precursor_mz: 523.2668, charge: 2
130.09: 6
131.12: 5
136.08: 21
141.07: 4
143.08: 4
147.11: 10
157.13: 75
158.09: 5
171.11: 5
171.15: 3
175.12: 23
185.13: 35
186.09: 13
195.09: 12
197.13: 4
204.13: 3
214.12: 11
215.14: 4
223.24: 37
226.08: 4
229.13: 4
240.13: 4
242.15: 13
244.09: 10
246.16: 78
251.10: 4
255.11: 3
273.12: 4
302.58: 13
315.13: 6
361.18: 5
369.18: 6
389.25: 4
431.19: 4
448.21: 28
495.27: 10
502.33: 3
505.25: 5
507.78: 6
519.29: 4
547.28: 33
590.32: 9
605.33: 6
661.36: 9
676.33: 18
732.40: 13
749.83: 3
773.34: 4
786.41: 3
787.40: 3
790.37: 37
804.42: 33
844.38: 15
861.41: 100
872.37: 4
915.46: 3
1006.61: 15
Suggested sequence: AIANEVSDAR
Confidence: 0.99
PTMs: none
Elemental formula: C42H72N14O17
Monoisotopic mass: 1044.5200 Da
Precursor mass error: -0.9 ppm
Explained intensity: 62%
Observed mass: 1044.519 Da
Order not shown by the fragments: A1-I2
Assigned peaks: 861.41 -> y8; 246.16 -> y2; 157.13 -> a2; 790.37 -> y7; 185.13 -> b2; 547.28 -> y5; 448.21 -> y4; 175.12 -> y1; 676.33 -> y6; 844.38 -> y8-NH3; 186.09 -> int(AN); 244.09 -> int(NE); 315.13 -> int(ANE); 158.09 -> y1-NH3; 361.18 -> y3; 431.19 -> y4-NH3; 229.13 -> y2-NH3; 773.34 -> y7-NH3; 226.08 -> int(NE-H2O)

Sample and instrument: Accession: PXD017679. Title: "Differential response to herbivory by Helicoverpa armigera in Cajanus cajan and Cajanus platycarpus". Species of origin: Cajanus cajan. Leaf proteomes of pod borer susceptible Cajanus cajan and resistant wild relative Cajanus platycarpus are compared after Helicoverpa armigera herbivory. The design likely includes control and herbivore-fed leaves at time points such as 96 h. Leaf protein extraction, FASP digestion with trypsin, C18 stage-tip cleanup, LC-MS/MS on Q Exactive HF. Sample conditions: material: leaf. Proteolytic enzyme: trypsin. Mass spectrometer used: Q Exactive HF.